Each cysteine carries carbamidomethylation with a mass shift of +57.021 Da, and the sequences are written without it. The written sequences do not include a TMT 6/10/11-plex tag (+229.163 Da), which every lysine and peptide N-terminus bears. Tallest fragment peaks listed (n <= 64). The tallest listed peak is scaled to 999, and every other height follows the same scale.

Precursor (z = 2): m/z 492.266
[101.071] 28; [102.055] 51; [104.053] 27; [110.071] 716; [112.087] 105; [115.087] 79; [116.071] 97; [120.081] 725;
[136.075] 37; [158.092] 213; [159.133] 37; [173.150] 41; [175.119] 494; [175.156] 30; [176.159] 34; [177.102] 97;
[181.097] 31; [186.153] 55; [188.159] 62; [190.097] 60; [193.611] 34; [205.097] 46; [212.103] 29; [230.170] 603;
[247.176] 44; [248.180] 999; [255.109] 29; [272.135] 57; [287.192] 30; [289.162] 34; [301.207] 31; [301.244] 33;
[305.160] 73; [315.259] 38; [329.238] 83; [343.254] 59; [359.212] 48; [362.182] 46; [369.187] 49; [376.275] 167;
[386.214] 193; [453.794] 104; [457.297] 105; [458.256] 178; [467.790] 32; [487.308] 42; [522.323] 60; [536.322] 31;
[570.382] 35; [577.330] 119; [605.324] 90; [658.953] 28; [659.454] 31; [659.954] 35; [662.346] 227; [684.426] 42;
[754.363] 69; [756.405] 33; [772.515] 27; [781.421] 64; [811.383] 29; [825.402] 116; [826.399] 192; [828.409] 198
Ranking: {"GGGGFGFR": "99%"}
Modified residues: only the fixed ones | Elemental formula: C42[13C]4H67N12[15N]O11 | Monoisotopic mass: 982.5188 Da | Bonds covered: 5 of 7 | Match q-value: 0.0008 | Measured neutral mass: 982.517 Da | Order not fixed by the main ion series: none
Peak labels:
mz,ion
120.081,imm. F
230.170,cleaved tag
175.119,y1
662.346,b6
158.092,y1-NH3
458.256,b4
577.330,a5
112.087,imm. R-NH3
605.324,b5
305.160,y2-NH3
362.182,y3-NH3
287.192,b1

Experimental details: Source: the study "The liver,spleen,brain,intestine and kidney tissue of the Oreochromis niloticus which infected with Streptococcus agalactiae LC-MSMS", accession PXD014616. The sample was obtained from Oreochromis niloticus niloticus. The sample: fraction: 10. The proteins underwent trypsin digestion. Tandem mass spectra were obtained on Q Exactive by means of HCD fragmentation.